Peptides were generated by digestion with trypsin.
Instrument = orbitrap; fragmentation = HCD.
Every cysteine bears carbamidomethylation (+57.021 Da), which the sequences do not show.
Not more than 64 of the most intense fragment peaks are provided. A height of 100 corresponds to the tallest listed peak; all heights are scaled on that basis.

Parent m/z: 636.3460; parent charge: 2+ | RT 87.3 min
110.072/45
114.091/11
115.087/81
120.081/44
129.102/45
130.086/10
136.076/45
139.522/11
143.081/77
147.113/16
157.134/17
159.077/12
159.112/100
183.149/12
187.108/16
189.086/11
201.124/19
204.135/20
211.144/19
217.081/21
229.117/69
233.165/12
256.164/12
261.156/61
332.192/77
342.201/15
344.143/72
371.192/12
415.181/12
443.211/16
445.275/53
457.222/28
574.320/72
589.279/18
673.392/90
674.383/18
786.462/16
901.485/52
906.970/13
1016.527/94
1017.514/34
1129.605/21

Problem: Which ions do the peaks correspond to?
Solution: y1 +K 147.113 | y2 +G 204.135 | y3 +G 261.156 | y4 +A 332.192 | y5 +L 445.275 | y6 +E 574.320 | y7 +V 673.392 | y8 +L 786.462 | y9 +D 901.485 | y10 +D 1016.527 | y11 +I 1129.605 | b2 +AA 143.081 | b3 +I 256.164 | b4 +D 371.192 | y1-H2O 129.102 | y1-NH3 130.086 | y2-NH3 187.108 | a2 115.087 | internal ID-CO 201.124 | internal ID 229.117 | internal LVE 342.201 | internal IDD 344.143 | internal AIDD 415.181 | internal DDLV 443.211

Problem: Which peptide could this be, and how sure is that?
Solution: AAIDDLVELAGGK (0.99)

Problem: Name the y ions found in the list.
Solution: y1, y2, y3, y4, y5, y6, y7, y8, y9, y10 and y11.